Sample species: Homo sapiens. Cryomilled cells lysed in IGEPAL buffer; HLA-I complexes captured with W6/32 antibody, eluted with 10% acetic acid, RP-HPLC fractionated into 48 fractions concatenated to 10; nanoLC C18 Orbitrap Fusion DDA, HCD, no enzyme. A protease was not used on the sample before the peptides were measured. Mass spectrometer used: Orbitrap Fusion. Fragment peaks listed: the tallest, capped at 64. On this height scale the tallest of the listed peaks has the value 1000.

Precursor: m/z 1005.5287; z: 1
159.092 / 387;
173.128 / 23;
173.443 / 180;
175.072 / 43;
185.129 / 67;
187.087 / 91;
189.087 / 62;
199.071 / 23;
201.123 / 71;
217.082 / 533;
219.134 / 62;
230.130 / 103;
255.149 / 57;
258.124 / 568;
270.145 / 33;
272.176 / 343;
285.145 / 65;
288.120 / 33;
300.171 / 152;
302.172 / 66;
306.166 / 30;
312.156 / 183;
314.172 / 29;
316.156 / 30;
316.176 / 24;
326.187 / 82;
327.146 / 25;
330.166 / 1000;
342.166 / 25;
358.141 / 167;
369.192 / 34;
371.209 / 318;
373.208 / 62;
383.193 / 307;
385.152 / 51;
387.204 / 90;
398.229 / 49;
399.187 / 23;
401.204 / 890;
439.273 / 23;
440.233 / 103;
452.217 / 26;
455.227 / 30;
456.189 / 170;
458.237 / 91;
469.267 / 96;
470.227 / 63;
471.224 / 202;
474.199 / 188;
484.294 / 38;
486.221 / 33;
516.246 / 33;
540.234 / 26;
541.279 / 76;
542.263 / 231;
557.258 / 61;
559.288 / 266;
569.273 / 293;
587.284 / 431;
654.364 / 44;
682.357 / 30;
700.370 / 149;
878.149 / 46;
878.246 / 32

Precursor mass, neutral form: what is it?
Multiplying (m/z − 1.00728) by 1 gives a neutral mass of 1004.521 Da.

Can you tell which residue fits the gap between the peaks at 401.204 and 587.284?
Spacing 186.080 -> tryptophan (W), residue mass 186.079.

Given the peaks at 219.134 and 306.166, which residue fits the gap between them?
It works out to 87.032, which fits serine (S) (residue mass 87.032).

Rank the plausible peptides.
1) SEIAWISSI, almost certain, 99%

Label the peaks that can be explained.
219.134 is y2, 306.166 is y3, 217.082 is b2, 330.166 is b3, 401.204 is b4, 587.284 is b5, 700.370 is b6, 201.123 is y2-H2O, 383.193 is b4-H2O, 569.273 is b5-H2O, 682.357 is b6-H2O, 189.087 is a2, 302.172 is a3, 373.208 is a4, 559.288 is a5, 175.072 is int(SS), 185.129 is int(IA), 230.130 is int(AW-CO), 258.124 is int(AW), 272.176 is int(WI-CO), 300.171 is int(WI), 314.172 is int(EIA), 369.192 is int(WIS-H2O), 371.209 is int(IAW), 387.204 is int(WIS), 458.237 is int(AWIS), 484.294 is int(IAWI), 159.092 is Imm-W

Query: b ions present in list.
b2, b3, b4, b5 and b6.

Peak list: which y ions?
y2 and y3.

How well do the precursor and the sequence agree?
The calculated value is m/z 1005.5251, and the resulting error is +3.5 ppm.